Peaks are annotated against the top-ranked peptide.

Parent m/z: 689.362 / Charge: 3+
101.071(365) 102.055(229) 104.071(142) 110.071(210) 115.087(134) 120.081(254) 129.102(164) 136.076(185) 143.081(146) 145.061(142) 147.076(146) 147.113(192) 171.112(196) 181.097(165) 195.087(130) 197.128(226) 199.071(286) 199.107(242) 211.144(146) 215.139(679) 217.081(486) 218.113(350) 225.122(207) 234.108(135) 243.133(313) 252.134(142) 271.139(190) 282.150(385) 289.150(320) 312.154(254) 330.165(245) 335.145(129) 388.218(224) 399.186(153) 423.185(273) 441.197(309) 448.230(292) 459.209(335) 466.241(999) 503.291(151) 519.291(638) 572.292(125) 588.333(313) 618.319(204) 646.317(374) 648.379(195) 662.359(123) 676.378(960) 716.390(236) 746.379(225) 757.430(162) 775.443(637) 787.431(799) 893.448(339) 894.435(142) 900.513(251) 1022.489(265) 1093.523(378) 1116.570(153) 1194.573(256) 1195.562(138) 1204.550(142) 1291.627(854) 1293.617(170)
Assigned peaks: 101.071 is Q immonium | 102.055 is E immonium | 110.071 is H immonium | 120.081 is F immonium | 145.061 is int SG | 147.076 is y2 | 171.112 is int PT-CO | 181.097 is int PT-H2O | 195.087 is b2 | 197.128 is int VP | 199.107 is int PT | 211.144 is int IP | 215.139 is int TI | 234.108 is y3 | 282.150 is b6++ | 335.145 is b4-H2O | 399.186 is int PTAE | 448.230 is b5-H2O | 466.241 is b5 | 503.291 is y5 | 618.319 is y6 | 646.317 is y12++ | 648.379 is a7 | 676.378 is b7 | 746.379 is y7 | 757.430 is b8-H2O | 775.443 is b8 | 893.448 is y8 | 1022.489 is y9 | 1093.523 is y10 | 1194.573 is y11 | 1291.627 is y12
Proposed peptide: HGGTIPIVPTAEFQDRISGA (confidence 0.99)
Chemical formula: C91H144N26O29
Calculated mass: 2065.0593 Da
Share of listed intensity explained: 56%
Backbone bonds with an ion: 14 of 19
Protein match: Glutamate dehydrogenase 1, mitochondrial (GLUD1, P00367)
Neutral mass: 2065.064 Da

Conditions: Organism(s): Homo sapiens. Sample conditions: method: Q Exactive, LC-MS/MS. Precursors were fragmented using HCD.